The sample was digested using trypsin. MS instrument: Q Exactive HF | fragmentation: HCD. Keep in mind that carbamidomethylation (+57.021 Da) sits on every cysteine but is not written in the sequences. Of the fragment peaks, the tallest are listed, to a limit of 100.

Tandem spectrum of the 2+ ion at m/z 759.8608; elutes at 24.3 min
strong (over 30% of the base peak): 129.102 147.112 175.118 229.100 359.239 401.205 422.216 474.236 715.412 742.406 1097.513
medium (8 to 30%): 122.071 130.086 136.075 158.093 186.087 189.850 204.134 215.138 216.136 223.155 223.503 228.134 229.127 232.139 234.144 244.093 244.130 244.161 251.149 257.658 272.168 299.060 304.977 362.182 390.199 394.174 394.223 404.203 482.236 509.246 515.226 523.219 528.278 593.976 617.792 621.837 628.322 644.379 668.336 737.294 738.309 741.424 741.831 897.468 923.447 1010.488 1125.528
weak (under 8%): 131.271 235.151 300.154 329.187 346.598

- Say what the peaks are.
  [(129.102, "y1-H2O"), (130.086, "y1-NH3"), (147.112, "y1"), (216.136, "y2-H2O"), (228.134, "GGL internal"), (234.144, "y2"), (394.174, "y3"), (404.203, "b5-H2O"), (422.216, "b5"), (509.246, "b6"), (523.219, "y4"), (617.792, "y11++"), (923.447, "y8"), (1010.488, "y9"), (1097.513, "y10")]

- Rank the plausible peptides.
  GGGLHSSSLTVECSK (very strong, 99%)